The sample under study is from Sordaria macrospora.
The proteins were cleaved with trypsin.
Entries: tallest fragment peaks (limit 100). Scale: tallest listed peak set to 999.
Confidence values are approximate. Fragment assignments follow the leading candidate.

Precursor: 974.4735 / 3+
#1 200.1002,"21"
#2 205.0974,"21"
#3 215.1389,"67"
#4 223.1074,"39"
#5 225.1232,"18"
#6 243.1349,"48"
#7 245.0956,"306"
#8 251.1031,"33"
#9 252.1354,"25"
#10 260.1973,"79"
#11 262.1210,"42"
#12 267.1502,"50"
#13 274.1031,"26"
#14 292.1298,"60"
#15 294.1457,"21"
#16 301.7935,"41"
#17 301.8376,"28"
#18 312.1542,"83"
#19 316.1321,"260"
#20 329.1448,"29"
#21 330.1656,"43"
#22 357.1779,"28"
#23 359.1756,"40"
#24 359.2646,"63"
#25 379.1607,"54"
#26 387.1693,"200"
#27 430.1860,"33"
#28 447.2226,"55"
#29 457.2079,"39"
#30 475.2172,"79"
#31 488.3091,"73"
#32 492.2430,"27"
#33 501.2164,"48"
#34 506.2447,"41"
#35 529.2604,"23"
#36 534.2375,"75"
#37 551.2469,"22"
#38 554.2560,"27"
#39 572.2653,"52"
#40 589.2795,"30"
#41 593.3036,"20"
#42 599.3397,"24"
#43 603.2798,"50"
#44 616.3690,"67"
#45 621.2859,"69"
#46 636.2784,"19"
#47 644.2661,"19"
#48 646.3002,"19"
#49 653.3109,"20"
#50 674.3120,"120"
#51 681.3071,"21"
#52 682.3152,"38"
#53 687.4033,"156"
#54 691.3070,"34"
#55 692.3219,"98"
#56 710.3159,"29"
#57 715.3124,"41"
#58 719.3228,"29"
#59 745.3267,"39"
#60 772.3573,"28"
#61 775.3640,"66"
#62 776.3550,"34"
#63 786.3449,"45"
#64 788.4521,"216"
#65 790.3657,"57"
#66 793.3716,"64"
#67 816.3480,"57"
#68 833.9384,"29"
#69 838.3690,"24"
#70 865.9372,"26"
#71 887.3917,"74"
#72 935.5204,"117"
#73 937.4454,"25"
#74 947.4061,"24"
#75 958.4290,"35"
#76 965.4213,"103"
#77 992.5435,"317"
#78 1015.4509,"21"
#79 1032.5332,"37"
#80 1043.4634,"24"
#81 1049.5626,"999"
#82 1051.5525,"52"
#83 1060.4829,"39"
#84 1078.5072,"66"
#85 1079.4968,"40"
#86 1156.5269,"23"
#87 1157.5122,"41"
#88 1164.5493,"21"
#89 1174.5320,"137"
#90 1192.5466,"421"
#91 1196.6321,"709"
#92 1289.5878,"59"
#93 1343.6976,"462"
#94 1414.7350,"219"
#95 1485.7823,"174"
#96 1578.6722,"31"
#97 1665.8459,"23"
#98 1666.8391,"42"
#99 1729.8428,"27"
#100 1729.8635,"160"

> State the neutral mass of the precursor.
Take the m/z, subtract 1.00728, multiply what remains by 3, and you get 2920.399 Da.

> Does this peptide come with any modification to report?
Yes: oxidation on M13.

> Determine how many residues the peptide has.
It contains 27 residues.

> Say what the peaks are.
260.20 = y2 +LK | 359.26 = y3 +V | 488.31 = y4 +E | 616.37 = y5 +Q | 687.40 = y6 +A | 788.45 = y7 +T | 935.52 = y8 +F | 992.54 = y9 +G | 1049.56 = y10 +G | 1196.63 = y11 +F | 1343.70 = y12 +F | 1414.74 = y13 +A | 1485.78 = y14 +A | 1729.86 = y16 +PM[+15.9949] | 243.13 = b2 +EL | 330.17 = b3 +S | 621.29 = b5 +YQ | 692.32 = b6 +A | 793.37 = b7 +T | 965.42 = b9 +GD | 1078.51 = b10 +L | 1192.55 = b11 +N | 1289.59 = b12 +P | 599.34 = y5-17 | 1032.53 = y10-17 | 225.12 = b2-18 | 312.15 = b3-18 | 475.22 = b4-18 | 603.28 = b5-18 | 674.31 = b6-18 | 775.36 = b7-18 | 947.41 = b9-18 | 1174.53 = b11-18 | 215.14 = a2 | 1164.55 = a11 | 205.10 = int. FG | 223.11 = int. SY-28 | 245.10 = int. PM[+15.9949] | 251.10 = int. SY | 262.12 = int. FGG | 274.10 = int. TGD | 292.13 = int. YQ | 316.13 = int. PM[+15.9949]A | 329.14 = int. AQE | 357.18 = int. QEV | 379.16 = int. SYQ | 387.17 = int. PM[+15.9949]AA | 492.24 = int. LSYQ | 534.24 = int. PM[+15.9949]AAF | 681.31 = int. PM[+15.9949]AAFF

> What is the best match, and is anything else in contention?
  ELSYQATGDLNPM[+15.9949]AAFFGGFTAQEVLK - 99%

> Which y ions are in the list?
y2, y3, y4, y5, y6, y7, y8, y9, y10, y11, y12, y13, y14 and y16.

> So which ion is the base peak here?
m/z: 1049.5626 | Ion: y10 | Description: the last 10 residues (GGFTAQEVLK), charge 1+

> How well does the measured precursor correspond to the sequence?
The mass error is +1.1 ppm, as the calculated m/z is 974.4724.

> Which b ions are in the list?
b2, b3, b5, b6, b7, b9, b10, b11 and b12.